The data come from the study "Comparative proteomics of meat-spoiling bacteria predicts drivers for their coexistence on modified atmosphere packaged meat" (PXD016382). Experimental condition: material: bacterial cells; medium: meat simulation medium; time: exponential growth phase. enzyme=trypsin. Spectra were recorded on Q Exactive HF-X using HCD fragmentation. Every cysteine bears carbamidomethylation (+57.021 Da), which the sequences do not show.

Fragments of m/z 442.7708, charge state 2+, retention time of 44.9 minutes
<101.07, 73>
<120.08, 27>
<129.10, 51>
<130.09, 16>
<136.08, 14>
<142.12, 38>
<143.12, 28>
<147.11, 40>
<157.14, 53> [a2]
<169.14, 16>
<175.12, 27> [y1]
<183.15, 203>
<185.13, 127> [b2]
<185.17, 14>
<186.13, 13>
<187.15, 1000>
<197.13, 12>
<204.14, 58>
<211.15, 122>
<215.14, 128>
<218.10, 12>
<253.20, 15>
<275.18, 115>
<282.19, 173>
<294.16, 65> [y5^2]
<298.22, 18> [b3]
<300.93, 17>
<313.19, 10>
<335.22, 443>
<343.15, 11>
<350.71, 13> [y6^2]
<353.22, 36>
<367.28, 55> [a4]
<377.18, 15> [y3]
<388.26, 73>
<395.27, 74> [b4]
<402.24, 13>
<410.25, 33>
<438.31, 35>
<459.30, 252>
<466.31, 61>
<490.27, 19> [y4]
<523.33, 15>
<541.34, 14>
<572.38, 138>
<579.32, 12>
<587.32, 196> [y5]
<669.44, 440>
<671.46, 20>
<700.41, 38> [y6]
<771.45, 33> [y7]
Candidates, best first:
1) IALPLSDR (strong, 90%)
Mods: none | Elemental formula: C39H69N11O12 | Calculated mass: 883.5127 Da | Error: +16.2 ppm | Backbone bonds with an ion: 6 of 7 | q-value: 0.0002 | From protein: DNA-binding response regulator (lytT, A0A1D2LYM7) | Location: 135-142 | Protein's organism: Brochothrix thermosphacta | Order not fixed by the main ion series: S6-D7
Probable co-eluting peptide: TIPLAIAGK (2+), giving y1 147.11, y2 204.14, b2 215.14, y3 275.18, y4 388.26, y5 459.30, y6 572.38, y7 669.44